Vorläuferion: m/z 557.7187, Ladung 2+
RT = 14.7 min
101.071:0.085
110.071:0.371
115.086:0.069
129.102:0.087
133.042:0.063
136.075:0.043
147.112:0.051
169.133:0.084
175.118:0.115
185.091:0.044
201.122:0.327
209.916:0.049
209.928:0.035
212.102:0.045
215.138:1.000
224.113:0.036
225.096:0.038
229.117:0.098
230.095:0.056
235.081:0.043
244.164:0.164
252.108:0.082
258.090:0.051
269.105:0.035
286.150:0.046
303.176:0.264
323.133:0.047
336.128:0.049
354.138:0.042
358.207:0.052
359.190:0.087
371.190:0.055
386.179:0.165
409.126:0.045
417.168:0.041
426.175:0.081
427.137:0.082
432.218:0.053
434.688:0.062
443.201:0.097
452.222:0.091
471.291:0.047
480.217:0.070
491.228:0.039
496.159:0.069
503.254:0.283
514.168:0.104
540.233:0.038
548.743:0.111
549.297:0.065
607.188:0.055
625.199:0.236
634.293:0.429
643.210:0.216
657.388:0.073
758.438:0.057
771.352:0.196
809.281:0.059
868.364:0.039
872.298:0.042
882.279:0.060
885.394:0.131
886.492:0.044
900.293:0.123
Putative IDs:
* EC[Carbamidomethyl]HSEPC[Carbamidomethyl]PV - 0.95
Calculated mass: 1113.4219 Da
Matched intensity: 36%
Backbone bonds with an ion: 4 of 8
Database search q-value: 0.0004
Protein: Uncharacterized protein LOC116296163 isoform X1 (LOC116296163, A0A6P8I4Z4)
Protein positions: 220-228
Termini: one end was not made by the enzyme
Identified fragments:
215.138  y2
110.071  H immonium
625.199  b5-H2O
643.210  b5
900.293  b7
514.168  b4
427.137  b3
496.159  b4-H2O
133.042  C(cam) immonium
882.279  b7-H2O
336.128  int(HSE-H2O)
409.126  b3-H2O
872.298  a7
354.138  int(HSE)

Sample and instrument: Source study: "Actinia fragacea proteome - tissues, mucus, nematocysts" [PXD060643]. Origin (species): Actinia fragacea. The sample: extract: SDT buffer protein extract, trypsin digest. The protease used was trypsin. The data come from Q Exactive HF.